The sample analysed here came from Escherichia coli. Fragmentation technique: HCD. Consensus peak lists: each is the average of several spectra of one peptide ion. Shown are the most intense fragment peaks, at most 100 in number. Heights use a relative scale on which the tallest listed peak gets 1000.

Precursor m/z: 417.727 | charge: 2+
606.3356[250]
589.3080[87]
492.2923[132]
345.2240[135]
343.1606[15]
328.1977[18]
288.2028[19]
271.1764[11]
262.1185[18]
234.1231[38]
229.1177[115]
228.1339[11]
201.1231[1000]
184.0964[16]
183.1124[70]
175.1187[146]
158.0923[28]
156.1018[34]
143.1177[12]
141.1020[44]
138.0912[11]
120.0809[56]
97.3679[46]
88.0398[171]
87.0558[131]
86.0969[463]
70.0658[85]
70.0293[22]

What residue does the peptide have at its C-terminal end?
R = arginine.

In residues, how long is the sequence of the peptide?
It contains 7 residues.

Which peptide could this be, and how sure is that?
  DLNFGIR 0.99

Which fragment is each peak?
86.0969 [imm L/I] | 87.0558 [imm N] | 88.0398 [a1] | 120.0809 [imm F] | 158.0923 [y1-NH3] | 175.1187 [y1] | 201.1231 [a2] | 228.1339 [internal LN] | 229.1177 [b2] | 234.1231 [internal NF-CO] | 262.1185 [internal NF] | 271.1764 [y2-NH3] | 288.2028 [y2] | 328.1977 [y3-NH3] | 343.1606 [b3] | 345.2240 [y3] | 492.2923 [y4] | 589.3080 [y5-NH3] | 606.3356 [y5]

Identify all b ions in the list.
b2 and b3.